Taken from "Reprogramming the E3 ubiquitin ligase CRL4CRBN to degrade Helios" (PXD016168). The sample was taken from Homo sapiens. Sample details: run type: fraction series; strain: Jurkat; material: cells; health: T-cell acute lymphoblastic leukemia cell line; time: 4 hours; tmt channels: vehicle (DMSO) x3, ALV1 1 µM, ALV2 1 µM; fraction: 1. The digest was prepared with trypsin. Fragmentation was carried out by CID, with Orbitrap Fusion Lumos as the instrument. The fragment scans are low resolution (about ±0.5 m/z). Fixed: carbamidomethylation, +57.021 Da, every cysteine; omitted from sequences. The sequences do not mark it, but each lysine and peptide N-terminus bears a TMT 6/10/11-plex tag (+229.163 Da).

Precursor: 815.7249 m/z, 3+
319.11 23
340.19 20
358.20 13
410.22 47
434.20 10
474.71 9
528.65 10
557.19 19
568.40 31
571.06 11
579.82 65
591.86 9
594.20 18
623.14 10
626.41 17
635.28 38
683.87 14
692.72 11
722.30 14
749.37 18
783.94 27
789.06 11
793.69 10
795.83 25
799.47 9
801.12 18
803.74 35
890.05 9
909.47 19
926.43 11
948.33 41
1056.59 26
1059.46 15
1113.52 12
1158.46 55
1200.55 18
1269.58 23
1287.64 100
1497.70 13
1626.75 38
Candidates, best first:
  QPLPDEFGSSPLEPGACN(+0.98)GSR (prob. 98%)
Modified residues: deamidation on N18 | Chemical formula: C101[13C]4H162N27[15N]O37S | Calculated mass: 2444.1481 Da | Explained intensity: 73% | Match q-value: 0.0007 | Organism: Homo sapiens | Order taken from the database: P2-L3, P4-E6, G15-A16, G19-R21
Peaks accounted for: y3 319.11 | y4 434.20 | y5 594.20 | y7 722.30 | y8++ 410.22 | y9 948.33 | y9++ 474.71 | y11 1158.46 | y11++ 579.82 | y12++ 623.14 | b1 358.20 | b3 568.40 | b6 909.47 | b7 1056.59 | b8 1113.52 | b9 1200.55 | b10 1287.64 | b11++ 692.72 | b12 1497.70 | b12++ 749.37 | b13 1626.75 | b16++ 926.43 | b10-H2O 1269.58 | b10-H2O++ 635.28 | b11-H2O++ 683.87